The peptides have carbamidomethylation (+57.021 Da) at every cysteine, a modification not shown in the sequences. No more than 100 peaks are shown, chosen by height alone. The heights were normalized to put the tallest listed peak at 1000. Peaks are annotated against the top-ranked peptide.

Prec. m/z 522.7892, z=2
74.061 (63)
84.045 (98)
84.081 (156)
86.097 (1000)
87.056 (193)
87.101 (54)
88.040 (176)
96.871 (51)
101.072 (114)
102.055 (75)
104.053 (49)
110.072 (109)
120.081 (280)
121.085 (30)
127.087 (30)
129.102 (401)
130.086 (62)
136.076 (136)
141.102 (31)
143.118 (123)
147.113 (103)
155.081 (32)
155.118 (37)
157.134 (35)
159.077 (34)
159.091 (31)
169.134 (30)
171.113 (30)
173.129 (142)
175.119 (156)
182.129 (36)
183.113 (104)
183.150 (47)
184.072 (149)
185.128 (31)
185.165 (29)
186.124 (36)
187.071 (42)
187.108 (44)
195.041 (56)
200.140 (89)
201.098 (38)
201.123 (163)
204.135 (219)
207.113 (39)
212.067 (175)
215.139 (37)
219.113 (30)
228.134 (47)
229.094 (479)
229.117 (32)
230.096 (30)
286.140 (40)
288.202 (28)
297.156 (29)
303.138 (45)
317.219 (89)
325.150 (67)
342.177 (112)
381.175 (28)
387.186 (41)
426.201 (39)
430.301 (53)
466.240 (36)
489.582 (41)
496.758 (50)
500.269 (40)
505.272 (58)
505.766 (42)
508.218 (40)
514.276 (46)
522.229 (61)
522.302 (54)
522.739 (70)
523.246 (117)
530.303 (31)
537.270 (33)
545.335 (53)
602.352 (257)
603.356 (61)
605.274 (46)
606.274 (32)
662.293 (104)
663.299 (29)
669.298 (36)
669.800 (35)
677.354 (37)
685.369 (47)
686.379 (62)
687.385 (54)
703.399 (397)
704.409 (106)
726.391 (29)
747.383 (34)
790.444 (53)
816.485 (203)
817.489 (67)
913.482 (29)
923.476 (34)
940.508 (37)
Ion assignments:
ion	m/z
imm. T	74.061
imm. K-NH3	84.081
imm. L/I	86.097
a1	87.056
imm. L/I isotope	87.101
imm. D	88.040
y1-H2O	129.102
y1-NH3	130.086
internal LG-CO	143.118
y1	147.113
internal TG	159.077
internal LG	171.113
y2-H2O	186.124
y2-NH3	187.108
internal NL-CO	200.140
a2	201.098
internal DL-CO	201.123
y2	204.135
b2-NH3	212.067
internal LT	215.139
internal NL	228.134
b2	229.094
internal DL	229.117
b2 isotope	230.096
internal GDL	286.140
y3	317.219
b3-NH3	325.150
b3	342.177
internal LTGD	387.186
b4-NH3	426.201
y4	430.301
prec-NH3^2	514.276
y5	545.335
y6	602.352
y6 isotope	603.356
y7-NH3	686.379
y7-NH3 isotope	687.385
y7	703.399
y7 isotope	704.409
y8	816.485
y8 isotope	817.489
Matches:
  NNLTGDLLGK, probability 99%
Molecular formula: C44H77N13O16
Explained intensity: 62%
Bonds covered: 8 of 9
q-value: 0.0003
Observed mass: 1043.564 Da
Order taken from the database: none

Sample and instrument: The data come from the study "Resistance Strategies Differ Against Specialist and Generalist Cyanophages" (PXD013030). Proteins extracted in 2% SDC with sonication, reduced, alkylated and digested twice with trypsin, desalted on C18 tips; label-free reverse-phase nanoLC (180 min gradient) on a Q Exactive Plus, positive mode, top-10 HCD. Sample details: organism: Synechococcus; treatment: cyanophage infection. Digestion of the proteins employed trypsin. MS/MS fragmentation: HCD.